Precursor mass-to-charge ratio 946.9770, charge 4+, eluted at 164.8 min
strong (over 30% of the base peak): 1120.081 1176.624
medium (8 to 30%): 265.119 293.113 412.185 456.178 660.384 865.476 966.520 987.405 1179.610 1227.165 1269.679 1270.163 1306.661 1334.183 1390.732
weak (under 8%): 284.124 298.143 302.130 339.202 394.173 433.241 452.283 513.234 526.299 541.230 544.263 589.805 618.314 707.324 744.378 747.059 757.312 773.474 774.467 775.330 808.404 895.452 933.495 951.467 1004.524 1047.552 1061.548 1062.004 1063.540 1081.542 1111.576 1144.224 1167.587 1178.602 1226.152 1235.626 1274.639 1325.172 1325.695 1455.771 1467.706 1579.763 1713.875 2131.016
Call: TFYEYATELESVLPQLLHALC(+57.02)AGPDTPIEHLEK
Reliability: secure, 99%
Modifications: carbamidomethylation on C21 | Formula: C172H262N40O54S | Mass error: +2.2 ppm | Share of listed intensity explained: 74% | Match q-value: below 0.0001 | Measured neutral mass: 3783.879 Da
Annotated peaks:
- 265.119: int. YE-CO
- 293.113: int. YE
- 339.202: int. LPQ
- 394.173: b3-H2O
- 412.185: b3
- 433.241: y7^2
- 452.283: int. LPQL
- 456.178: int. YEY
- 513.234: a4
- 526.299: y4
- 541.230: b4
- 589.805: y10^2
- 618.314: y11^2
- 660.384: int. PQLLHA
- 747.059: y20^3
- 757.312: b6-H2O
- 775.330: b6
- 865.476: y7
- 966.520: y8
- 987.405: b8-H2O
- 1063.540: y9-H2O
- 1081.542: y9
- 1111.576: y20-NH3^2
- 1120.081: y20^2
- 1176.624: y21^2
- 1178.602: y10
- 1226.152: y22^2
- 1235.626: y11
- 1269.679: y23^2
- 1306.661: y12
- 1325.172: y24-H2O^2
- 1325.695: y24-NH3^2
- 1334.183: y24^2
- 1390.732: y25^2
- 1579.763: y14

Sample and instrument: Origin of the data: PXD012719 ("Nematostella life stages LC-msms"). The sample derives from Nematostella vectensis. Peptides were produced with trypsin as the protease. Acquisition details: instrument Q Exactive, fragmentation HCD.